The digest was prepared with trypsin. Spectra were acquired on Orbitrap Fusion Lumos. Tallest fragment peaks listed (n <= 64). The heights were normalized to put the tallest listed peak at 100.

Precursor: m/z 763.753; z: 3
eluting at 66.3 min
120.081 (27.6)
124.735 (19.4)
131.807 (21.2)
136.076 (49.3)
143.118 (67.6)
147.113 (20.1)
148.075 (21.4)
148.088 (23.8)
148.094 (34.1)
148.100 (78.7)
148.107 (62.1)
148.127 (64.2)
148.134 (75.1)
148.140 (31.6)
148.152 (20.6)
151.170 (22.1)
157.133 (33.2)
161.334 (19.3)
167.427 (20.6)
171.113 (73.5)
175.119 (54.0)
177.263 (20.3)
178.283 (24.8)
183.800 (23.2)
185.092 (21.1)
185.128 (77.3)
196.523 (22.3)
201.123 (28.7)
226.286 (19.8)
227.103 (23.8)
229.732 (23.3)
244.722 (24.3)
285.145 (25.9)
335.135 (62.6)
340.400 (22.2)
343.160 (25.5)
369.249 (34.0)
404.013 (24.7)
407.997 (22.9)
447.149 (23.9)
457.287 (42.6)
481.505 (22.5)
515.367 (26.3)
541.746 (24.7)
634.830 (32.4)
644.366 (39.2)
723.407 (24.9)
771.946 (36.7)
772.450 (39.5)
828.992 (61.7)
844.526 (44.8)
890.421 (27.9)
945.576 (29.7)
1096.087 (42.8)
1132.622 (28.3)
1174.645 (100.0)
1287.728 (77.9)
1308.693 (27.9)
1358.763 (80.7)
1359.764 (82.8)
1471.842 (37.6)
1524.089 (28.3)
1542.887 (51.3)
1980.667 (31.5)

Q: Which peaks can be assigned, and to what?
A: immonium Y 136.076; a2 143.118; b2 171.113; y1 175.119; int(NGY) 335.135; int(LND) 343.160; int(IAIA) 369.249; y4 515.367; y11^2 644.366; y14^2 771.946; y14^2 M+1 772.450; y7 844.526; y8 945.576; y10 1174.645; y11 1287.728; y12 1358.763; y12 M+1 1359.764; y13 1471.842; y14 1542.887

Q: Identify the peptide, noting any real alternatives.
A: VAENGYIAIALNDTTEVVIKR (0.99)

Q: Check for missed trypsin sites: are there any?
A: Uncut after K20; total 1.

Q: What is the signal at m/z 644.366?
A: m/z 644.366 is y11^2: the last 11 residues (LNDTTEVVIKR), charge 2+.

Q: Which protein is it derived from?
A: Sec translocon accessory complex subunit YajC (yajC, P0ADZ9), residues 75 to 95.

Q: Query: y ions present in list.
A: y1, y4, y7, y8, y10, y11, y12, y13 and y14.